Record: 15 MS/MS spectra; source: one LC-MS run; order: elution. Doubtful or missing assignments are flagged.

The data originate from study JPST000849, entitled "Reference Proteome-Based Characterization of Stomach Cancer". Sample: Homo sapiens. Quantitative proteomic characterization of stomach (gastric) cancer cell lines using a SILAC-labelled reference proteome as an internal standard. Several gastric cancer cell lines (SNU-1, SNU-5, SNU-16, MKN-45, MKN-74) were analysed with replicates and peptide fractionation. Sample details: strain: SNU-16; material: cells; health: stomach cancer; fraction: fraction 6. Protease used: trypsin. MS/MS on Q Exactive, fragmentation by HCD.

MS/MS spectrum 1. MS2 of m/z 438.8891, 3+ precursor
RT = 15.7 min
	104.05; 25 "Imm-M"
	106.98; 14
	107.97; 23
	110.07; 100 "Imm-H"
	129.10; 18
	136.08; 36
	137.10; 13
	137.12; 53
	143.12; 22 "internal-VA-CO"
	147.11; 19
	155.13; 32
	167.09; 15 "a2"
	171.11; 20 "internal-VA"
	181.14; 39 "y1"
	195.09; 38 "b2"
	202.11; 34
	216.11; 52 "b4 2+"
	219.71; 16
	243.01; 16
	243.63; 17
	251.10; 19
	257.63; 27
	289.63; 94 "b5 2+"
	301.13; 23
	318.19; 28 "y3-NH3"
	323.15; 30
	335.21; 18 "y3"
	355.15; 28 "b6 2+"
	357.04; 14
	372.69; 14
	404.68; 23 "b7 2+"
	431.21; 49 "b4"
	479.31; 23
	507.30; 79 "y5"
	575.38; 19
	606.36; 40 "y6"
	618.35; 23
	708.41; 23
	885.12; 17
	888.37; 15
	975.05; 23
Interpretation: HGVHM[+15.9949]MVATPGR[+6.0201]
Estimated probability: 0.80
Not ruled out: HGVHMM[+15.9949]VATPGR[+6.0201] (prob. 0.20)
Localization is not certain.
Protein: Probable ATP-dependent RNA helicase DDX41 (DDX41, Q9UJV9) | Organism: Homo sapiens | Observed mass: 1313.645 Da

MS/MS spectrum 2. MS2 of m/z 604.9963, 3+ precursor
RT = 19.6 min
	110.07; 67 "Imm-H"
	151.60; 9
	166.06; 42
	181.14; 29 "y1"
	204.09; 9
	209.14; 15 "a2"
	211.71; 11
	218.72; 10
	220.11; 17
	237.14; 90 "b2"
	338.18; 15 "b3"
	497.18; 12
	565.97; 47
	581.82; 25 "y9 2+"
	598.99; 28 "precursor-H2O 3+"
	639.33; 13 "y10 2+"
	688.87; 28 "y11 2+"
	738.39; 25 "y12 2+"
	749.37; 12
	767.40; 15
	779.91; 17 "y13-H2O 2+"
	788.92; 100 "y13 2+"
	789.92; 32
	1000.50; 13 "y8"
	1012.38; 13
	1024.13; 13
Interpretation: VHTVVDR[+6.0201]PQQPMTHR[+6.0201]
Estimated probability: 0.99
Not ruled out: nothing close
Theoretical neutral mass: 1811.9616 Da | Protein: BAG family molecular chaperone regulator 3 (BAG3, O95817) | Organism: Homo sapiens | Observed mass: 1811.967 Da

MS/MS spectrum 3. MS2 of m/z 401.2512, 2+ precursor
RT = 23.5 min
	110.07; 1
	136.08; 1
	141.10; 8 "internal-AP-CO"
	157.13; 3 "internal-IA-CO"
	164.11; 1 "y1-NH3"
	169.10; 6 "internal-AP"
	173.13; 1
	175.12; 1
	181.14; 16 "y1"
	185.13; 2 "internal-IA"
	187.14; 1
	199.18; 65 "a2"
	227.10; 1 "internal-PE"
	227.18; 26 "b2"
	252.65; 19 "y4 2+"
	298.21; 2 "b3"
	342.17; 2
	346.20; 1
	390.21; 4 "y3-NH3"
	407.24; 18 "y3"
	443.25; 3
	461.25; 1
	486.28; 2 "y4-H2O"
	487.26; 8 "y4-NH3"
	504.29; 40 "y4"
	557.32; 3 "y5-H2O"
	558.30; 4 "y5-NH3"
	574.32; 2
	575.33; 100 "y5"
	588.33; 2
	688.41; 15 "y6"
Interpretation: IIAPPER[+6.0201]
Estimated probability: 0.99
Not ruled out: nothing close
Theoretical neutral mass: 800.4852 Da | Observed mass: 800.488 Da

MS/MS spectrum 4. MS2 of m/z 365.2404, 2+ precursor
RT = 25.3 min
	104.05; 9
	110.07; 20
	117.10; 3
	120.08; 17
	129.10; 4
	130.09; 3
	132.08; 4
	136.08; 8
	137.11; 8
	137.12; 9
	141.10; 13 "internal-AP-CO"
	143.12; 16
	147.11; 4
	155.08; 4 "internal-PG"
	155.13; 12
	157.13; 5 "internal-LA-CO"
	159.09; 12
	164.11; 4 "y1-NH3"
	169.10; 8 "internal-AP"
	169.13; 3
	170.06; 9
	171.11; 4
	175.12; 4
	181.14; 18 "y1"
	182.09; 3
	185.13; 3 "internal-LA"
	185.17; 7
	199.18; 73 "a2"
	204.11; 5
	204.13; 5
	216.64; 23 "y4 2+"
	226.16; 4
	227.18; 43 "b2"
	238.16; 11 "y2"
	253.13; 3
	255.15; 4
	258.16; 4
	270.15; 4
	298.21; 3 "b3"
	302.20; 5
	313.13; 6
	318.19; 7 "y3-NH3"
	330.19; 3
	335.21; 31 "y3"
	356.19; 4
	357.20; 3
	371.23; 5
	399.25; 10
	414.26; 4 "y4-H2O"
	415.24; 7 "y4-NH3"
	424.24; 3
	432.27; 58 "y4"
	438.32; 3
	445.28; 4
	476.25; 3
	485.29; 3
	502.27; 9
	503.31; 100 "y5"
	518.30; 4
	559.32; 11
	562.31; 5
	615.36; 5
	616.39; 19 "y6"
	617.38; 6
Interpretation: LLAPPGR[+6.0201]
Estimated probability: 0.99
Not ruled out: nothing close
Theoretical neutral mass: 728.4640 Da | Observed mass: 728.466 Da

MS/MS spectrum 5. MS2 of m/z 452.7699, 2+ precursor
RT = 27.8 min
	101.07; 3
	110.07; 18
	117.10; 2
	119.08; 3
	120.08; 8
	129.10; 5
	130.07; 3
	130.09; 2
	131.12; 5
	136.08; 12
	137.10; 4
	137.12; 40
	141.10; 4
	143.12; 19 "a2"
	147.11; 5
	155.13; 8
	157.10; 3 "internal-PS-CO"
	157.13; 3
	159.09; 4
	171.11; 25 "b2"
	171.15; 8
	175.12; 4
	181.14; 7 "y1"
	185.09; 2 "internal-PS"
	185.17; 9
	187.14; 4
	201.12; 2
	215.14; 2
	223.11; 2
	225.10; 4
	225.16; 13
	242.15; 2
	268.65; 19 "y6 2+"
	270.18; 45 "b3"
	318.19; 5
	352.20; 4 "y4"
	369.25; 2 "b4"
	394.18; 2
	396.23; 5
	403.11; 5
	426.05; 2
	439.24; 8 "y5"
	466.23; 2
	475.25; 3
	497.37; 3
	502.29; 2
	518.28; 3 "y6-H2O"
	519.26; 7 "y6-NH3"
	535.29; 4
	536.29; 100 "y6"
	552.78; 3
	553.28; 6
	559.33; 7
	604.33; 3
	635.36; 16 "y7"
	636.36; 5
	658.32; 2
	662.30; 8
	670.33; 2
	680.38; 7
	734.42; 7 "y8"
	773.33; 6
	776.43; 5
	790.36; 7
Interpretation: GLVVPSGGGR[+6.0201]
Estimated probability: 0.99
Not ruled out: nothing close
Theoretical neutral mass: 903.5233 Da | Protein: Nuclear pore complex protein Nup50 (NUP50, Q9UKX7) | Organism: Homo sapiens | Observed mass: 903.525 Da

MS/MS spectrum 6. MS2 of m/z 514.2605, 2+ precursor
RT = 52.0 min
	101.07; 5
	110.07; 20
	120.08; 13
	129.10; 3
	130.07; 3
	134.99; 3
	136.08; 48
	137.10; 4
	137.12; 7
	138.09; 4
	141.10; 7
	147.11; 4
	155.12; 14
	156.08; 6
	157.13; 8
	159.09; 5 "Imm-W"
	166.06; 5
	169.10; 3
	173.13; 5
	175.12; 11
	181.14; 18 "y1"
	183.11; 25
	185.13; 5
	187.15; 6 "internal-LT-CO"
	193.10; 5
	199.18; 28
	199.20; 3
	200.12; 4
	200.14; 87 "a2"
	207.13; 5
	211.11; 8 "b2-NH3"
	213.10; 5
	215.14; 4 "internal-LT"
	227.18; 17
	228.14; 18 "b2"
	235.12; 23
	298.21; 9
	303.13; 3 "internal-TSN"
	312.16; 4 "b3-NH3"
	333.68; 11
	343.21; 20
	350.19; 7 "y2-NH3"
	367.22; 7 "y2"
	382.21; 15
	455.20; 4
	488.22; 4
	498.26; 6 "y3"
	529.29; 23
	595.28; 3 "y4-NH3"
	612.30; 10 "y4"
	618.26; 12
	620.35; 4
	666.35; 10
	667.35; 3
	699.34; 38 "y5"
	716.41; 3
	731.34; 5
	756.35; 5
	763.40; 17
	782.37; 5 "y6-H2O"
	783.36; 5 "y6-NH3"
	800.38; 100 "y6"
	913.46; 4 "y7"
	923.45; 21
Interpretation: NLTSNMWR[+6.0201]
Estimated probability: 0.99
Not ruled out: nothing close
Theoretical neutral mass: 1026.5012 Da | Protein: Proteasome adapter and scaffold protein ECM29 (ECPAS, Q5VYK3) | Organism: Homo sapiens | Observed mass: 1026.506 Da

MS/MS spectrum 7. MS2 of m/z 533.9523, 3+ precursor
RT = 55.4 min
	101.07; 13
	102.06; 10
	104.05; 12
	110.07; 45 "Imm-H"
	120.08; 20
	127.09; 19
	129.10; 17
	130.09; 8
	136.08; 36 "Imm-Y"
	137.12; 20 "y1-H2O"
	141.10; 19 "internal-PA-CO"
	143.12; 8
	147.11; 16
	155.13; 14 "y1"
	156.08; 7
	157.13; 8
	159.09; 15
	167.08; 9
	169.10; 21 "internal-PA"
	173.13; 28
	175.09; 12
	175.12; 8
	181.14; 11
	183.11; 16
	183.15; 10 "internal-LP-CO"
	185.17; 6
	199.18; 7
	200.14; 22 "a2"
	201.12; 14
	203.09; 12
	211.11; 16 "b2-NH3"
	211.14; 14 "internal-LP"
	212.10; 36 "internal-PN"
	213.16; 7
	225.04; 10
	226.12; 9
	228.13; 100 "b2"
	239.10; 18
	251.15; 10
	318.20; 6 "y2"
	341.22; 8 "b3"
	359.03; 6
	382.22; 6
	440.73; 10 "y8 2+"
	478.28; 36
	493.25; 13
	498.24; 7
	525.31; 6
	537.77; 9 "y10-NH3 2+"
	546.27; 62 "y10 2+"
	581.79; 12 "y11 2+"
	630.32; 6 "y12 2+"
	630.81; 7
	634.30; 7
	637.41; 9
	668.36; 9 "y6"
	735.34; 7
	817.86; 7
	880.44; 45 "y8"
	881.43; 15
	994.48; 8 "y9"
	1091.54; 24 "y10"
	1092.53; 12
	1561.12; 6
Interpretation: INLPAPNPDHVGGYK[+8.0142]
Estimated probability: 0.99
Not ruled out: nothing close
Theoretical neutral mass: 1598.8296 Da | Protein: Electrogenic aspartate/glutamate antiporter SLC25A13, mitochondrial (SLC25A13, Q9UJS0) | Organism: Homo sapiens | Observed mass: 1598.835 Da

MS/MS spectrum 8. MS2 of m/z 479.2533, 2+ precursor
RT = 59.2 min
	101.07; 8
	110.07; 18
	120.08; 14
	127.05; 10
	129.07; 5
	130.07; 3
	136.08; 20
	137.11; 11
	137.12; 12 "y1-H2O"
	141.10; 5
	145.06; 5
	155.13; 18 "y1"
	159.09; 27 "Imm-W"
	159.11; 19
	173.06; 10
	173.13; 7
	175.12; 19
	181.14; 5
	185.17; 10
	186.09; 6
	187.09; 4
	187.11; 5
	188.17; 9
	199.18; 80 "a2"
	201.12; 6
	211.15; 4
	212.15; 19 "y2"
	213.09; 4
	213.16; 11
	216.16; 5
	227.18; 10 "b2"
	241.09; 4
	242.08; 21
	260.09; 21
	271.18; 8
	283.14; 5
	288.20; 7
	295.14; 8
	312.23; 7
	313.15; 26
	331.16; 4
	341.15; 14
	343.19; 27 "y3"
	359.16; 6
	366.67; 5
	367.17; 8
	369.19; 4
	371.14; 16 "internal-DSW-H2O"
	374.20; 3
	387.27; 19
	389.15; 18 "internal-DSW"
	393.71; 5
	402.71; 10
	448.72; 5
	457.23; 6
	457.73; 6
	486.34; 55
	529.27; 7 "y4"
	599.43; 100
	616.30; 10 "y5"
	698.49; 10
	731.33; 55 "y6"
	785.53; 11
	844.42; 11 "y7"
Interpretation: LIDSWMGK[+8.0142]
Estimated probability: 0.99
Not ruled out: nothing close
Theoretical neutral mass: 956.4881 Da | Protein: ATP-dependent DNA helicase Q1 (RECQL, P46063) | Organism: Homo sapiens | Observed mass: 956.492 Da

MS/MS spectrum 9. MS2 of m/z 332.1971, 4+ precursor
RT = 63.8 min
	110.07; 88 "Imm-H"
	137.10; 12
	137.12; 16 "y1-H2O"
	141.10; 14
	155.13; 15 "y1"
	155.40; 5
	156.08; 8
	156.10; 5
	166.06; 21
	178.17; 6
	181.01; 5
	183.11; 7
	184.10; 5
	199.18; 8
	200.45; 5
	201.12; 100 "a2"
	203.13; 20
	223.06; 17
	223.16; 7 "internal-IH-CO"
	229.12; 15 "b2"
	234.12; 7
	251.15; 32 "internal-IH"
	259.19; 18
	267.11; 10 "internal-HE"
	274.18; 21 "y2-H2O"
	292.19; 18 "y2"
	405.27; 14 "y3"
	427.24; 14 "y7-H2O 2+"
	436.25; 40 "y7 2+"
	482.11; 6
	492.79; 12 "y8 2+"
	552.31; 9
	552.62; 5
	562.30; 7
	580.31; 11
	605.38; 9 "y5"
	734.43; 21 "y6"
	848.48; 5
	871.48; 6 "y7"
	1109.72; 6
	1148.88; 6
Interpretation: LDLIHESILHK[+8.0142]
Estimated probability: 0.99
Not ruled out: nothing close
Theoretical neutral mass: 1324.7594 Da | Protein: Eukaryotic translation initiation factor 4 gamma 2 (EIF4G2, P78344) | Organism: Homo sapiens | Observed mass: 1324.759 Da

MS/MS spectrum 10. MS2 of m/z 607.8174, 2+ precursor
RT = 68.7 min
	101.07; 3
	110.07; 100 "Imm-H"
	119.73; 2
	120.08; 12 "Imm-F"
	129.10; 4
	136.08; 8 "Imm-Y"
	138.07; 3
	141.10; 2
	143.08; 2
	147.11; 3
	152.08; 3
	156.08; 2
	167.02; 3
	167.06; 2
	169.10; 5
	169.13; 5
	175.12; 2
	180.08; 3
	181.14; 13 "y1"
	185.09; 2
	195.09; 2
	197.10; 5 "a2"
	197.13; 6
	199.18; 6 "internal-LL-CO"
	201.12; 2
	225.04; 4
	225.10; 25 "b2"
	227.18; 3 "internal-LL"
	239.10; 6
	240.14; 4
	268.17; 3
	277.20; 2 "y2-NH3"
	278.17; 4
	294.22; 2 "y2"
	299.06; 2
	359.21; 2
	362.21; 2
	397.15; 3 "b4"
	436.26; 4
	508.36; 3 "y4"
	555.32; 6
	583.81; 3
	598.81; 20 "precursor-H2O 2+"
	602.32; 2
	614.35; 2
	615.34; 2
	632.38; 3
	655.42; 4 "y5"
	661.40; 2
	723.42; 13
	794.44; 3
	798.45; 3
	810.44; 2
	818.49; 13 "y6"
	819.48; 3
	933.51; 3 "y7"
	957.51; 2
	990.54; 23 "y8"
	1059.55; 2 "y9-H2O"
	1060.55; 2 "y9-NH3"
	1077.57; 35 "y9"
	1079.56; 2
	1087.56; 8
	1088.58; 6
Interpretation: HSGDYFTLLR[+6.0201]
Estimated probability: 0.99
Not ruled out: nothing close
Theoretical neutral mass: 1213.6187 Da | Protein: Ubiquitin carboxyl-terminal hydrolase 9X (USP9X, Q93008) | Organism: Homo sapiens | Observed mass: 1213.620 Da

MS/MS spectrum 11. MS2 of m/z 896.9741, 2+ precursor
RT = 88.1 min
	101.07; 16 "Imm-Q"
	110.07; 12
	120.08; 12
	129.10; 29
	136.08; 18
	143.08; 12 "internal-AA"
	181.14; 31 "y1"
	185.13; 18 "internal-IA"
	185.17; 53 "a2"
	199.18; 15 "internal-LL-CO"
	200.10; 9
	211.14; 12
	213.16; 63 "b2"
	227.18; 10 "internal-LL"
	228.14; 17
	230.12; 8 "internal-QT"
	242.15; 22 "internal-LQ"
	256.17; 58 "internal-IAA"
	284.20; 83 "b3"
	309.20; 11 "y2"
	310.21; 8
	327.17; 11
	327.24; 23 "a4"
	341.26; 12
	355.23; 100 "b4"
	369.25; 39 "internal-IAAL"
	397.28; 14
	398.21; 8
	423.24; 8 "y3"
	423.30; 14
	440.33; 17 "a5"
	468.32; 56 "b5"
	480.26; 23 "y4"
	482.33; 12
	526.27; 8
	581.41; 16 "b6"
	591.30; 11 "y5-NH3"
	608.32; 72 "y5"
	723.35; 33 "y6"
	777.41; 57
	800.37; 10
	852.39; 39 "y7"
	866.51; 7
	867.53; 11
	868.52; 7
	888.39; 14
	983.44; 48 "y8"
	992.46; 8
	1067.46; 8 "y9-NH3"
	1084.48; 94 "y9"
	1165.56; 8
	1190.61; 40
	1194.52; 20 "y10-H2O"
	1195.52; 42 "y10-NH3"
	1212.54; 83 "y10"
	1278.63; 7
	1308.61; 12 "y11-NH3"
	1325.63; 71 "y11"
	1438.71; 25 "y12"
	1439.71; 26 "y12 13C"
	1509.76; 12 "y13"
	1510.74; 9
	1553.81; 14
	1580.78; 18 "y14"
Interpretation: VIAALLQTMEDQGNQR[+6.0201]
Estimated probability: 0.99
Not ruled out: nothing close
Theoretical neutral mass: 1791.9245 Da | Protein: Importin-5 (IPO5, O00410) | Organism: Homo sapiens | Observed mass: 1791.934 Da

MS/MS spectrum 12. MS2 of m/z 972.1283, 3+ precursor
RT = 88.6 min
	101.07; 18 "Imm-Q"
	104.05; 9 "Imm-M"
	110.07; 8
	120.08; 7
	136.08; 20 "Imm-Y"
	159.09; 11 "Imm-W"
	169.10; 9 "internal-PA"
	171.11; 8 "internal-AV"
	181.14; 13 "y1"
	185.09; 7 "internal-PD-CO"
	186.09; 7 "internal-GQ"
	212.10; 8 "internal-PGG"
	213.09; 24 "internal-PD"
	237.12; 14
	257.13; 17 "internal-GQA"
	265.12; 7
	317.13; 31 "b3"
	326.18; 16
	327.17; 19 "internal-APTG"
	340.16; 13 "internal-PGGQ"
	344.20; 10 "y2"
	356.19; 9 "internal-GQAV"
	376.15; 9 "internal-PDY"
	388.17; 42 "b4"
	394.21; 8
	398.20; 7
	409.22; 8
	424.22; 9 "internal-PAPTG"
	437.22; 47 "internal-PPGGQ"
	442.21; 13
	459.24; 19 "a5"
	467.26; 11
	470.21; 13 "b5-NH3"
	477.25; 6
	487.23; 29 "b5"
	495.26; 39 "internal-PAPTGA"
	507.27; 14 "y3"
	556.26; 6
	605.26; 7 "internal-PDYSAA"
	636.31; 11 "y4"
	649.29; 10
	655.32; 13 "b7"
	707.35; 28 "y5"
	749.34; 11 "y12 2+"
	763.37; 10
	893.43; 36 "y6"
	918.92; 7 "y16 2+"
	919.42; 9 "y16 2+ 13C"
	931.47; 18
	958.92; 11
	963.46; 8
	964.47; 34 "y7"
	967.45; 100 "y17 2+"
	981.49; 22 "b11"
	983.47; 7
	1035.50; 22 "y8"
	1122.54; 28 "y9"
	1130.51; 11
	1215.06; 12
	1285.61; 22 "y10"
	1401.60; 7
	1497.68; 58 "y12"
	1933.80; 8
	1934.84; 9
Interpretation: MGQAVPAPTGAPPGGQPDYSAAWAEYYR[+6.0201]
Estimated probability: 0.99
Not ruled out: nothing close
Theoretical neutral mass: 2913.3488 Da | Protein: Far upstream element-binding protein 1 (FUBP1, Q96AE4) | Organism: Homo sapiens | Observed mass: 2913.363 Da

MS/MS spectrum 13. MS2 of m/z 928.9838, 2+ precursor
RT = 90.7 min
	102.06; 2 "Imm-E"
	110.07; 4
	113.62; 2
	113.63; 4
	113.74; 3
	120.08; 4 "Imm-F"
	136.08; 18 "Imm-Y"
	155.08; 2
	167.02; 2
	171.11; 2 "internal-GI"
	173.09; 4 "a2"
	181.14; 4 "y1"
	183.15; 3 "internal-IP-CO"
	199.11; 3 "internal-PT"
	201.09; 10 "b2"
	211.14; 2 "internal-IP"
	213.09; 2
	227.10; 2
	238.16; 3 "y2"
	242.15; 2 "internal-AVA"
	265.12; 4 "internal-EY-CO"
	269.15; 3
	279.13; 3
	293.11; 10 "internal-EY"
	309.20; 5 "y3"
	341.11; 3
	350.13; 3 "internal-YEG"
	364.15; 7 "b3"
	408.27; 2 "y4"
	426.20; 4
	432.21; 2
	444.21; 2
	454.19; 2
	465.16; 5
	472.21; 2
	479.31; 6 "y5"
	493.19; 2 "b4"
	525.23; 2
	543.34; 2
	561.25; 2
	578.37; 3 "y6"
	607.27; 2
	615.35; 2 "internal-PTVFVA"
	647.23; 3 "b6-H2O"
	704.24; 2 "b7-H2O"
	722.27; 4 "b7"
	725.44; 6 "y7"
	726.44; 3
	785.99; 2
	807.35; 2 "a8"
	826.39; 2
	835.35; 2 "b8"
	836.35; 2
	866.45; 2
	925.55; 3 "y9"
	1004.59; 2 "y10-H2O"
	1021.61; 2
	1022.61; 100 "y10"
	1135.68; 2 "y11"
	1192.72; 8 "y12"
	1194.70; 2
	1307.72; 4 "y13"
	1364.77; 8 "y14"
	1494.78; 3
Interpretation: AEYEGDGIPTVFVAVAGR[+6.0201]
Estimated probability: 0.99
Not ruled out: nothing close
Theoretical neutral mass: 1855.9412 Da | Protein: Bifunctional phosphoribosylaminoimidazole carboxylase/phosphoribosylaminoimidazole succinocarboxamide synthetase (PAICS, P22234) | Organism: Homo sapiens | Observed mass: 1855.953 Da

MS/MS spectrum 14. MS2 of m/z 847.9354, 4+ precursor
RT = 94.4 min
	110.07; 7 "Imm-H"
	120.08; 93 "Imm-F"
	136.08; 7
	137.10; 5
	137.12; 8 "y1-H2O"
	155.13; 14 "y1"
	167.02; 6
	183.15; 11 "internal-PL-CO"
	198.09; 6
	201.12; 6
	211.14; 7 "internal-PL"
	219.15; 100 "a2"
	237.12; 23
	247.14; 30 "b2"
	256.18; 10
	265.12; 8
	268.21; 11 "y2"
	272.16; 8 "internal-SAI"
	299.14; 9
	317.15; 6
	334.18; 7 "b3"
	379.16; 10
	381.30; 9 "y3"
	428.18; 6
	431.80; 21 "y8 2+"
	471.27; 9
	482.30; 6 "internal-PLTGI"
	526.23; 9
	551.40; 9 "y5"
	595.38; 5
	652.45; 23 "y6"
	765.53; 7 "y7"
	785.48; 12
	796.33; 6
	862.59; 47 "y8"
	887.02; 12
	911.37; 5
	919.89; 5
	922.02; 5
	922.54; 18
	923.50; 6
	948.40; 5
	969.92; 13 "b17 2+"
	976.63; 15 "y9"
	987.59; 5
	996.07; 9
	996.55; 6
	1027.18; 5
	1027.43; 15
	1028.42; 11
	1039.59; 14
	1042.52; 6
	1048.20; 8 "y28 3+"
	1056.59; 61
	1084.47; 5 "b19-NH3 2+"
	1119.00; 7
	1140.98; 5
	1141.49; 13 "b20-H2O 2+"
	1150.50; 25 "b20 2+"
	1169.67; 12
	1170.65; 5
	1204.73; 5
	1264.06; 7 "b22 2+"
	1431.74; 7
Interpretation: FVSAIEGM[+15.9949]HPNQEDHETFVDINPLTGIILK[+8.0142]
Estimated probability: 0.90
Not ruled out: nothing close
Theoretical neutral mass: 3387.6900 Da | Protein: Lysosome membrane protein 2 (SCARB2, Q14108) | Organism: Homo sapiens | Observed mass: 3387.712 Da

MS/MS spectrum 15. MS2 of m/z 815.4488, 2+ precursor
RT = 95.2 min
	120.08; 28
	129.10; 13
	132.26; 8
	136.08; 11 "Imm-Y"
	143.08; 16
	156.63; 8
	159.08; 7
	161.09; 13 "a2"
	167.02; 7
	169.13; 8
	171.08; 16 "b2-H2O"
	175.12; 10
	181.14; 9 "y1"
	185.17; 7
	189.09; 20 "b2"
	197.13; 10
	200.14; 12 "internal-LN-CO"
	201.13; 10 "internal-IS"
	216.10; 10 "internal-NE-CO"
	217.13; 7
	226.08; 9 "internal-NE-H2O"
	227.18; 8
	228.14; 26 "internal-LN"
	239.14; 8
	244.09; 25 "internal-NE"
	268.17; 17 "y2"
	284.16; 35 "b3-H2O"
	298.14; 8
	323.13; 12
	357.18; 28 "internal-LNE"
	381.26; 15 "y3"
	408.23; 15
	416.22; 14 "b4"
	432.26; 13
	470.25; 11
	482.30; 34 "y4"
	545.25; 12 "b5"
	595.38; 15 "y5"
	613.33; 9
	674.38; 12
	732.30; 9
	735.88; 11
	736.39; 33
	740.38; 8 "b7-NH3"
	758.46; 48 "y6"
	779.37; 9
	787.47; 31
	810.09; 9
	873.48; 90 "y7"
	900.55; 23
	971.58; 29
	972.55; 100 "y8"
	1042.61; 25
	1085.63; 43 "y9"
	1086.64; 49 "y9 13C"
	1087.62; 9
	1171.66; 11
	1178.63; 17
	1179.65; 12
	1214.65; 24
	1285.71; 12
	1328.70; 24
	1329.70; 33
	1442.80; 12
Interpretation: STLNELVDYITISR[+6.0201]
Estimated probability: 0.99
Not ruled out: nothing close
Theoretical neutral mass: 1628.8717 Da | Protein: Serine/threonine-protein phosphatase 2A 56 kDa regulatory subunit epsilon isoform (PPP2R5E, Q16537) | Organism: Homo sapiens | Observed mass: 1628.883 Da